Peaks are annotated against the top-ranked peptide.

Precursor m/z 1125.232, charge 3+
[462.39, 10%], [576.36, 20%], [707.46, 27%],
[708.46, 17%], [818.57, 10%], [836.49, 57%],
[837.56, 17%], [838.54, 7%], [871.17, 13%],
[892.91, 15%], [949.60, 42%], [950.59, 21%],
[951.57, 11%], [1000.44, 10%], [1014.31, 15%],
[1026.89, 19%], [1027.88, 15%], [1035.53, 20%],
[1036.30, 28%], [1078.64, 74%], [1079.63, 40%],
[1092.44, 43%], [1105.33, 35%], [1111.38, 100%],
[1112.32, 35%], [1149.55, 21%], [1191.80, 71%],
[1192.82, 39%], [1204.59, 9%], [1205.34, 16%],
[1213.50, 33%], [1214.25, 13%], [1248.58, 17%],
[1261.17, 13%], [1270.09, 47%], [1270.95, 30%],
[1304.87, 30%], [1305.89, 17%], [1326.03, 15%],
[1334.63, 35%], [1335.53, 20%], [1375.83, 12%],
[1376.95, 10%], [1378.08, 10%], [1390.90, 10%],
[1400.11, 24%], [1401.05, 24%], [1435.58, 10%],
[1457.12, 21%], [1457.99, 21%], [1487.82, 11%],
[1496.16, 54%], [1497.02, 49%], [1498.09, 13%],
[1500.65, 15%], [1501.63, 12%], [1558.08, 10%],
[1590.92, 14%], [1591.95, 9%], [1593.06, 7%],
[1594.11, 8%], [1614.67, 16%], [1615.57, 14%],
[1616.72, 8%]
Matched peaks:
* 462.39 = y4
* 576.36 = y5
* 707.46 = y6
* 836.49 = y7
* 949.60 = y8
* 1078.64 = y9
* 1191.80 = y10
* 1304.87 = y11
* 1375.83 = y12
* 1590.92 = y14
* 892.91 = b16++
* 1000.44 = b18++
* 1035.53 = b19++
* 1092.44 = b20++
* 1213.50 = b22++
* 1270.09 = b23++
* 1334.63 = b24++
* 1400.11 = b25++
* 1457.12 = b26++
* 1500.65 = b27++
* 1558.08 = b28++
* 1614.67 = b29++
* 818.57 = y7-H2O
* 1390.90 = b25-H2O++
* 837.56 = y7 isotope
* 950.59 = y8 isotope
* 1079.63 = y9 isotope
* 1192.82 = y10 isotope
* 1305.89 = y11 isotope
* 1376.95 = y12 isotope
* 1591.95 = y14 isotope
Call: IVKPNGEK(carb)PDEFESGISQALLELEMNSDLK, 0.15 / IVK(carb)PNGEKPDEFESGISQALLELEMNSDLK, 0.15 / (carb)-IVKPNGEKPDEFESGISQALLELEMNSDLK, 0.05 / other, 0.65
Positional isomers that this scan does not fully resolve.
Observed mass: 3372.674 Da

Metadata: Species listed for the study: Homo sapiens and Mus musculus. Polysome or detergent-resistant aggregate proteins precipitated with methanol-chloroform, reduced, alkylated and trypsin digested in urea. Peptides were separated by nanoLC on a C18 EASY-Spray column and analysed by data-dependent MS/MS on a Q Exactive Plus or Orbitrap Elite. Sample conditions: method: CID, ion trap MS/MS peak list (MaxQuant). Protease used: trypsin. Expect fragment mass errors of up to 0.5 m/z.